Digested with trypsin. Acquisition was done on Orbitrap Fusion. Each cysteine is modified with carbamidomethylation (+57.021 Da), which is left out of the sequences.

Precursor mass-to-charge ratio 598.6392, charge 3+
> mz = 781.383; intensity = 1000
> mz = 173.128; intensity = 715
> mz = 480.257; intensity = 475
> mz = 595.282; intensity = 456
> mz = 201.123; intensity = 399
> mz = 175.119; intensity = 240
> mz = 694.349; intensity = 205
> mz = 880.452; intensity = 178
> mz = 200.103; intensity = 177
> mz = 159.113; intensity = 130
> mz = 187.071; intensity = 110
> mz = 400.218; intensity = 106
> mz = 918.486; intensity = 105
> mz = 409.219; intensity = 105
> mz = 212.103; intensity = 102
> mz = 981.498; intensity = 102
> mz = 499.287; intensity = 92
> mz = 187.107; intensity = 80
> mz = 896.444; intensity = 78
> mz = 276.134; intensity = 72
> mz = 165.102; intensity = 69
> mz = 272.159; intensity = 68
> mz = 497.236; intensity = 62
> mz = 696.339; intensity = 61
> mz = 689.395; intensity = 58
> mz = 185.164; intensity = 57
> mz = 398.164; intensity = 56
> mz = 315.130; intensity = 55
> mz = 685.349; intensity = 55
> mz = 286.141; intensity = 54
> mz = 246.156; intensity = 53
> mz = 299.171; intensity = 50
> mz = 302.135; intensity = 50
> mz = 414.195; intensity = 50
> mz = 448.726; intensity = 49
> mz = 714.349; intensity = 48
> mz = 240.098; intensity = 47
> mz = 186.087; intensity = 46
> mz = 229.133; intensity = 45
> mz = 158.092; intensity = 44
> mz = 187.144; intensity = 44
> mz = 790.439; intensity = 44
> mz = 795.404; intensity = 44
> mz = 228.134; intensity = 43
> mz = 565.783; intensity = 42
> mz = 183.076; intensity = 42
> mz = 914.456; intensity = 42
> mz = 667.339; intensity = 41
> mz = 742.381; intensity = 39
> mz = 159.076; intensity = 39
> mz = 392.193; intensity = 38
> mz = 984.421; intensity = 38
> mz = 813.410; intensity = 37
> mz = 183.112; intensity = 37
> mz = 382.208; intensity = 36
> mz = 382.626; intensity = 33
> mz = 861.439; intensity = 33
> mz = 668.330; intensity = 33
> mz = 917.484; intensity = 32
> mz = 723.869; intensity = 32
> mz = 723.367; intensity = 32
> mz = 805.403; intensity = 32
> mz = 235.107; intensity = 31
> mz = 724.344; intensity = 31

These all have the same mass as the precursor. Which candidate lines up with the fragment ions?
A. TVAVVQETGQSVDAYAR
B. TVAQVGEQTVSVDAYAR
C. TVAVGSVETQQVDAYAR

Option: B; peptide: TVAQVGEQTVSVDAYAR.

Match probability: 99%
Labelled peaks: y_1-NH3+ (158.092), int. GE-CO (159.076), int. VS-CO (159.113), a_2+ (173.128), y_1+ (175.119), b_2-H2O+ (183.112), int. GE (187.071), int. VS (187.107), int. AQ (200.103), b_2+ (201.123), int. QV (228.134), int. AY (235.107), y_2+ (246.156), b_3+ (272.159), int. VGE (286.141), int. VAQ (299.171), int. SVD (302.135), int. GEQ (315.130), b_4-H2O+ (382.208), y_3-NH3+ (392.193), b_4+ (400.218), y_3+ (409.219), int. QVGE (414.195), y_4+ (480.257), b_5+ (499.287), y_5+ (595.282), b_7-H2O+ (667.339), b_7-NH3+ (668.330), b_7+ (685.349), y_6+ (694.349), y_7+ (781.383), b_8-H2O+ (795.404), b_8+ (813.410), y_8+ (880.452), b_9-H2O+ (896.444), b_9+ (914.456), y_9+ (981.498)